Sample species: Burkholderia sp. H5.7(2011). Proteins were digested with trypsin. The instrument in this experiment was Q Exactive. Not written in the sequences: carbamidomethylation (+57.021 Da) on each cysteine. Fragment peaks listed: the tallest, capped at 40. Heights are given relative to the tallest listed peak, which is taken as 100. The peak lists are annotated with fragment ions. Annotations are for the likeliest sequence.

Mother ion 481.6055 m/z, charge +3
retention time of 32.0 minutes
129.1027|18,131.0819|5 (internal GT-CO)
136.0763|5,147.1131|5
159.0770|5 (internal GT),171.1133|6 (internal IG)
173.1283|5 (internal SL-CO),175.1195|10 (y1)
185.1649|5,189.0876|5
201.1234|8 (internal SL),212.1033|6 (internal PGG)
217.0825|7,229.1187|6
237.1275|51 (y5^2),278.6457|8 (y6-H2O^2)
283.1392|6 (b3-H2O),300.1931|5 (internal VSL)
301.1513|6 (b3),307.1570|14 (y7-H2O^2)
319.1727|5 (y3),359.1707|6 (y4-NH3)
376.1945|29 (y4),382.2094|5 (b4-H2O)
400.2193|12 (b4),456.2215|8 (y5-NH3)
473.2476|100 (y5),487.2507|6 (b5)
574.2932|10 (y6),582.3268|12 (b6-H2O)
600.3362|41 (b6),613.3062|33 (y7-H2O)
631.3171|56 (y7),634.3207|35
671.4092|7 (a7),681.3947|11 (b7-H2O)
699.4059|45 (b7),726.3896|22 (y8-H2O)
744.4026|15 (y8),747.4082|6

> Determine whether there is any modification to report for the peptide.
No, none.

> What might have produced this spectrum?
DGKVSLVIGTPGGSR [0.99]

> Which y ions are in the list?
y1, y3, y4, y5, y6, y7 and y8.